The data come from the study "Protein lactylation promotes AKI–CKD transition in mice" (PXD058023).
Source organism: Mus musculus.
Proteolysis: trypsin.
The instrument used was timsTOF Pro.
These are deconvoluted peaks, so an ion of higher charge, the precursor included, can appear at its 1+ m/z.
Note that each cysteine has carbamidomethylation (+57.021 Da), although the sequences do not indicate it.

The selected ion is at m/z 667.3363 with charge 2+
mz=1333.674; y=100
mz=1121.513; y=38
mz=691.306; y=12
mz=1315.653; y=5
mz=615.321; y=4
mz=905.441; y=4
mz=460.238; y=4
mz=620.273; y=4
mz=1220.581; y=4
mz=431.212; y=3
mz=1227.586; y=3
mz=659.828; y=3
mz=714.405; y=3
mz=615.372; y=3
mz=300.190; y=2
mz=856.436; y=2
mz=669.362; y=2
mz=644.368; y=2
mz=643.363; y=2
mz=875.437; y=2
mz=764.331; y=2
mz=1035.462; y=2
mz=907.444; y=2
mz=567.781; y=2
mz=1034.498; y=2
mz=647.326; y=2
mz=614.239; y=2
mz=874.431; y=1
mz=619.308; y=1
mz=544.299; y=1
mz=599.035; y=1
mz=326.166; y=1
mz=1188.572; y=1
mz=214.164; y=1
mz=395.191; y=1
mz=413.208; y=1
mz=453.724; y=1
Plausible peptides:
  LVSEK(hib)ACPSEK, probable
Molecular formula: C56H96N14O21S; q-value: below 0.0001; Species: Mus musculus; Observed mass: 1332.658 Da; Residues whose order the peaks leave open: P8-K11
Annotated peaks: 300.190 (b3), 431.212 (int SEK(hib)), 460.238 (y4), 615.372 (a5), 620.273 (y5), 643.363 (b5), 691.306 (y6), 714.405 (b6), 856.436 (b7-H2O), 874.431 (b7), 905.441 (y7), 1034.498 (y8), 1121.513 (y9), 1220.581 (y10)